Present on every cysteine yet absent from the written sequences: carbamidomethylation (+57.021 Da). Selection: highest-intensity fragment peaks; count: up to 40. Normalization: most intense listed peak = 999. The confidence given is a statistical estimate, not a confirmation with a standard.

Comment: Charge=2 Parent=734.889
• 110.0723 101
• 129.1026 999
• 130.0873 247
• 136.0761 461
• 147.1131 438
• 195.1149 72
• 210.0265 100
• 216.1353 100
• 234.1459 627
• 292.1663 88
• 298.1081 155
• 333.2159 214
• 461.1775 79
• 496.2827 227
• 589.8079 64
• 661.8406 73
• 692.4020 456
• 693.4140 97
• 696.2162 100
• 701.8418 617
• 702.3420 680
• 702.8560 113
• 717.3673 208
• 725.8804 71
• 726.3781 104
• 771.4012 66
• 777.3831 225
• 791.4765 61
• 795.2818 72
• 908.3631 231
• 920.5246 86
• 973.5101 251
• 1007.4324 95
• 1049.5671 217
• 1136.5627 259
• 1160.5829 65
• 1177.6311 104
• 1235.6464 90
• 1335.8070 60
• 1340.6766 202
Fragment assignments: [(147.11, "y1"), (234.15, "y2"), (333.22, "y3"), (496.28, "y4"), (692.40, "y6"), (791.48, "y7"), (920.52, "y8"), (1049.57, "y9"), (1177.63, "y10"), (1340.68, "y11"), (292.17, "b2"), (777.38, "b6"), (973.51, "b8"), (1136.56, "b9"), (1235.65, "b10"), (661.84, "b11^2"), (129.10, "y1-H2O"), (130.09, "y1-NH3"), (216.14, "y2-H2O"), (1160.58, "y10-NH3"), (725.88, "prec-H2O^2"), (726.38, "prec-NH3^2"), (136.08, "Y immonium")]
Sequence: KYQEEVPVYVSK (0.99)
Modifications: none
Calculated monoisotopic mass: 1467.7609 Da
Backbone bonds with an ion: 10 of 11
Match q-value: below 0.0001
From protein: Centromere/kinetochore protein zw10 homolog (Zw10, O54692)
Residues: 708-719
Precursor neutral mass: 1467.763 Da

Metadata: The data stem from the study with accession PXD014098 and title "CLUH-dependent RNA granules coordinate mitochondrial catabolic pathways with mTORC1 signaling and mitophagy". The origin of the sample is Mus musculus. Recorded for this sample: material: primary hepatocytes; genotype: liver-specific Cluh knockout. The protease used was trypsin. Run on Q Exactive, fragmented with HCD.